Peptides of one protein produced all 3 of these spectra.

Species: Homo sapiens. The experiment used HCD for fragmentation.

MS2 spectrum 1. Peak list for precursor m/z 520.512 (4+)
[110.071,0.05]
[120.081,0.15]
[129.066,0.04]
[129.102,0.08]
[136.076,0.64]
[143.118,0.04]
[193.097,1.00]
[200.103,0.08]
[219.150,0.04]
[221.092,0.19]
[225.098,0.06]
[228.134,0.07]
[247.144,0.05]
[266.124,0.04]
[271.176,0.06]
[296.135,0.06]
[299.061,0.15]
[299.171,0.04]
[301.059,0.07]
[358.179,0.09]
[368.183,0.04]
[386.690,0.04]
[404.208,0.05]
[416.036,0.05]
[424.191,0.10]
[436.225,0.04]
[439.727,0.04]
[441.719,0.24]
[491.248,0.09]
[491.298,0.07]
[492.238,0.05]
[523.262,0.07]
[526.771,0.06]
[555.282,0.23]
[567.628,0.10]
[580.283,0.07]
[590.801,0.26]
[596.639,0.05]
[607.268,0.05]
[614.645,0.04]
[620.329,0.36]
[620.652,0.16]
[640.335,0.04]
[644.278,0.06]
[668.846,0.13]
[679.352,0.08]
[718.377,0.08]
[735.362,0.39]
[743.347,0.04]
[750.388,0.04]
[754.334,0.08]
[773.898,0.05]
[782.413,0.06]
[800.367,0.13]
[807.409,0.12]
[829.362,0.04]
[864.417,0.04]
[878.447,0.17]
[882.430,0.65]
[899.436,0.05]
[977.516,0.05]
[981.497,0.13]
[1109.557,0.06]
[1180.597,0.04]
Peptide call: GYASHQVGVAGAVFDESTRK
Confidence: near certain, 99%
Ion assignments:
[110.071,0.05] Imm-H
[120.081,0.15] Imm-F
[129.066,0.04] internal-AG
[129.102,0.08] y1-H2O
[136.076,0.64] Imm-Y
[143.118,0.04] unknown
[193.097,1.00] a2
[200.103,0.08] internal-AGA
[219.150,0.04] internal-VF-CO
[221.092,0.19] b2
[225.098,0.06] internal-SH
[228.134,0.07] internal-QV
[247.144,0.05] internal-VF
[266.124,0.04] internal-HQ
[271.176,0.06] unknown
[296.135,0.06] internal-ASH
[299.061,0.15] unknown
[299.171,0.04] internal-VAGA
[301.059,0.07] unknown
[358.179,0.09] unknown
[368.183,0.04] y6++
[386.690,0.04] unknown
[404.208,0.05] unknown
[416.036,0.05] unknown
[424.191,0.10] internal-ASHQ
[436.225,0.04] unknown
[439.727,0.04] unknown
[441.719,0.24] y7++
[491.248,0.09] y8++
[491.298,0.07] y4
[492.238,0.05] unknown
[523.262,0.07] unknown
[526.771,0.06] y9++
[555.282,0.23] y10++
[567.628,0.10] y16+++
[580.283,0.07] unknown
[590.801,0.26] y11++
[596.639,0.05] y17+++
[607.268,0.05] unknown
[614.645,0.04] unknown
[620.329,0.36] y5
[620.652,0.16] unknown
[640.335,0.04] y12++
[644.278,0.06] b6
[668.846,0.13] y13++
[679.352,0.08] unknown
[718.377,0.08] y14++
[735.362,0.39] y6
[743.347,0.04] b7
[750.388,0.04] unknown
[754.334,0.08] unknown
[773.898,0.05] y15-NH3++
[782.413,0.06] y15++
[800.367,0.13] b8
[807.409,0.12] unknown
[829.362,0.04] unknown
[864.417,0.04] y7-H2O
[878.447,0.17] unknown
[882.430,0.65] y7
[899.436,0.05] b9
[977.516,0.05] unknown
[981.497,0.13] y8
[1109.557,0.06] y10
[1180.597,0.04] y11

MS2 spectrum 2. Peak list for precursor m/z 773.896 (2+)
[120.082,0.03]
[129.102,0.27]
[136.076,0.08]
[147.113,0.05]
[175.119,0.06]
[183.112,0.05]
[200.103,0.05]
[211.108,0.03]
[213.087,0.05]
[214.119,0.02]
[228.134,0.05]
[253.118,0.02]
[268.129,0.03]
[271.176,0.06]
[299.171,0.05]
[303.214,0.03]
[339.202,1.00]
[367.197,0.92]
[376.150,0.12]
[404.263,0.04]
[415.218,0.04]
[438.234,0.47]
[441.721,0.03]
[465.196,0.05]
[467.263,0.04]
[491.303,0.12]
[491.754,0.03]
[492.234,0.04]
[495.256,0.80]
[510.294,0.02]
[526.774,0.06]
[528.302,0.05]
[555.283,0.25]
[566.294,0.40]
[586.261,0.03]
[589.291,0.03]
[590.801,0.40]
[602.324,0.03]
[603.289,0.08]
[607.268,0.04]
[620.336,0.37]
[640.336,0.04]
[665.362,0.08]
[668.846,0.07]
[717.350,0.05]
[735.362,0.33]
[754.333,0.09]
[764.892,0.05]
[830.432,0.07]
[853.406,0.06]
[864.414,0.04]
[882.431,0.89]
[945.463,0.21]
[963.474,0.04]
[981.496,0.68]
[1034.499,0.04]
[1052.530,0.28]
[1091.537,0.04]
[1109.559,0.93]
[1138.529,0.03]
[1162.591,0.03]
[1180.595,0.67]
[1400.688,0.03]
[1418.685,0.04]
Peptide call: [-17.0265]-QVGVAGAVFDESTRK
Confidence: near certain, 99%
Ion assignments:
[120.082,0.03] Imm-F
[129.102,0.27] y1-H2O
[136.076,0.08] unknown
[147.113,0.05] y1
[175.119,0.06] unknown
[183.112,0.05] a2
[200.103,0.05] internal-AGA
[211.108,0.03] b2
[213.087,0.05] unknown
[214.119,0.02] unknown
[228.134,0.05] internal-GVA
[253.118,0.02] unknown
[268.129,0.03] b3
[271.176,0.06] unknown
[299.171,0.05] internal-VAGA
[303.214,0.03] y2
[339.202,1.00] a4
[367.197,0.92] b4
[376.150,0.12] unknown
[404.263,0.04] y3
[415.218,0.04] unknown
[438.234,0.47] b5
[441.721,0.03] y7++
[465.196,0.05] unknown
[467.263,0.04] a6
[491.303,0.12] unknown
[491.754,0.03] unknown
[492.234,0.04] unknown
[495.256,0.80] b6
[510.294,0.02] unknown
[526.774,0.06] y9++
[528.302,0.05] unknown
[555.283,0.25] y10++
[566.294,0.40] b7
[586.261,0.03] unknown
[589.291,0.03] unknown
[590.801,0.40] y11++
[602.324,0.03] y5-H2O
[603.289,0.08] unknown
[607.268,0.04] unknown
[620.336,0.37] y5
[640.336,0.04] y12++
[665.362,0.08] b8
[668.846,0.07] y13++
[717.350,0.05] y6-H2O
[735.362,0.33] y6
[754.333,0.09] unknown
[764.892,0.05] precursor-H2O++
[830.432,0.07] unknown
[853.406,0.06] unknown
[864.414,0.04] y7-H2O
[882.431,0.89] y7
[945.463,0.21] unknown
[963.474,0.04] unknown
[981.496,0.68] y8
[1034.499,0.04] unknown
[1052.530,0.28] y9
[1091.537,0.04] unknown
[1109.559,0.93] y10
[1138.529,0.03] unknown
[1162.591,0.03] y11-H2O
[1180.595,0.67] y11
[1400.688,0.03] b14
[1418.685,0.04] unknown

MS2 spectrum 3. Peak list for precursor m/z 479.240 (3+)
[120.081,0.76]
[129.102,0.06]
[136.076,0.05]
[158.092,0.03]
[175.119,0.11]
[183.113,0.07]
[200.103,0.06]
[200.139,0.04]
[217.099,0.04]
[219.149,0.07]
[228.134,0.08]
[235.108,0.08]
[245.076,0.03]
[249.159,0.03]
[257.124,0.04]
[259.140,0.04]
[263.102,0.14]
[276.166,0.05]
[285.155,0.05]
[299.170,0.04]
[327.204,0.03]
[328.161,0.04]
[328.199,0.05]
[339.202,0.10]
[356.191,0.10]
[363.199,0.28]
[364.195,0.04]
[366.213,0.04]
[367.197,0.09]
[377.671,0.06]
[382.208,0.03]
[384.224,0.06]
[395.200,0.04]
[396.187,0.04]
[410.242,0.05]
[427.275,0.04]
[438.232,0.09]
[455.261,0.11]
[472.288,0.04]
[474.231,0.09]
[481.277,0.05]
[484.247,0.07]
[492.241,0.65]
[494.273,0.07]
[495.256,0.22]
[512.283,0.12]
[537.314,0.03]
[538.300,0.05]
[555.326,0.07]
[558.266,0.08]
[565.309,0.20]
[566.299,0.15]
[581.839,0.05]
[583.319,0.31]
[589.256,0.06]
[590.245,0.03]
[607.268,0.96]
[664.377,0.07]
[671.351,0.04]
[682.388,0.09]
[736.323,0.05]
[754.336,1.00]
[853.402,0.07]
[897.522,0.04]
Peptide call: QVGVAGAVFDESTR
Confidence: very likely, 90%
Ion assignments:
[120.081,0.76] Imm-F
[129.102,0.06] unknown
[136.076,0.05] unknown
[158.092,0.03] y1-NH3
[175.119,0.11] y1
[183.113,0.07] unknown
[200.103,0.06] internal-AGA
[200.139,0.04] a2
[217.099,0.04] unknown
[219.149,0.07] unknown
[228.134,0.08] b2
[235.108,0.08] internal-FD-CO
[245.076,0.03] internal-DE
[249.159,0.03] unknown
[257.124,0.04] unknown
[259.140,0.04] y2-NH3
[263.102,0.14] internal-FD
[276.166,0.05] y2
[285.155,0.05] b3
[299.170,0.04] internal-VAGA
[327.204,0.03] internal-VGVA
[328.161,0.04] unknown
[328.199,0.05] unknown
[339.202,0.10] unknown
[356.191,0.10] unknown
[363.199,0.28] y3
[364.195,0.04] unknown
[366.213,0.04] b4-H2O
[367.197,0.09] b4-NH3
[377.671,0.06] y6++
[382.208,0.03] unknown
[384.224,0.06] b4
[395.200,0.04] unknown
[396.187,0.04] unknown
[410.242,0.05] unknown
[427.275,0.04] unknown
[438.232,0.09] b5-NH3
[455.261,0.11] b5
[472.288,0.04] unknown
[474.231,0.09] y4-H2O
[481.277,0.05] unknown
[484.247,0.07] unknown
[492.241,0.65] y4
[494.273,0.07] b6-H2O
[495.256,0.22] b6-NH3
[512.283,0.12] b6
[537.314,0.03] unknown
[538.300,0.05] unknown
[555.326,0.07] a7
[558.266,0.08] unknown
[565.309,0.20] b7-H2O
[566.299,0.15] b7-NH3
[581.839,0.05] unknown
[583.319,0.31] b7
[589.256,0.06] y5-H2O
[590.245,0.03] y5-NH3
[607.268,0.96] y5
[664.377,0.07] b8-H2O
[671.351,0.04] unknown
[682.388,0.09] b8
[736.323,0.05] y6-H2O
[754.336,1.00] y6
[853.402,0.07] y7
[897.522,0.04] unknown

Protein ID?
Nucleoside diphosphate-linked moiety X motif 6 (NUDT6, P53370).

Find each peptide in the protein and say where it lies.
GYASHQVGVAGAVFDESTRK (138-157), QVGVAGAVFDESTR (143-156), QVGVAGAVFDESTRK (143-157).

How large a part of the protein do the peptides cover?
Of 316 residues, they cover 20 (6%).